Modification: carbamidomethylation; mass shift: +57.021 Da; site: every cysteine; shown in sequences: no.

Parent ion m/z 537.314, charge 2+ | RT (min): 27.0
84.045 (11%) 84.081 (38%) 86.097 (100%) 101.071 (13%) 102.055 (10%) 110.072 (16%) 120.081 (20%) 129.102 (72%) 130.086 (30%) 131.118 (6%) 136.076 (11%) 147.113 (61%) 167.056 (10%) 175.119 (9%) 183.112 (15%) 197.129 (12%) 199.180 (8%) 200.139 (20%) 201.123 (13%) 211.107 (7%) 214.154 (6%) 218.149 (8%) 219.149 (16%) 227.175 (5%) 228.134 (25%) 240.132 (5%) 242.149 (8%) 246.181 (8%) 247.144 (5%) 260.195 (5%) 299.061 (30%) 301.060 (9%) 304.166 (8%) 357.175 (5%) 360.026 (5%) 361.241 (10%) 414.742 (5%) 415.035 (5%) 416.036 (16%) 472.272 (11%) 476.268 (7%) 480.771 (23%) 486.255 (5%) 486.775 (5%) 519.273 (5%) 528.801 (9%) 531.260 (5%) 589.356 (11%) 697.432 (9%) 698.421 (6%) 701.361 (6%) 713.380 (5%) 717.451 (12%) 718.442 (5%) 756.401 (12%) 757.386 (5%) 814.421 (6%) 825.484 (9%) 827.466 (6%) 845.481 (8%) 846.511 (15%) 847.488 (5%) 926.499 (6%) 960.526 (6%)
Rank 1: LNEKLDTLK
Match confidence: 99%
Share of listed intensity explained: 56%
Bonds covered: 8 of 8
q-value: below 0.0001
Order taken from the database: none
Peak labels:
84.045,imm E-H2O
84.081,imm K-NH3
86.097,imm L/I
102.055,imm E
129.102,y1-H2O
130.086,y1-NH3
147.113,y1
200.139,a2
211.107,b2-NH3
228.134,b2
260.195,y2
357.175,b3
361.241,y3
414.742,y7-H2O^2
476.268,y4
480.771,y8^2
486.255,int(EKLD)
528.801,p-NH3^2
589.356,y5
713.380,b6
717.451,y6
814.421,b7
960.526,y8

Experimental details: Organism of origin: Nasonia vitripennis. Digestion was done with trypsin. These spectra were measured on Q Exactive HF.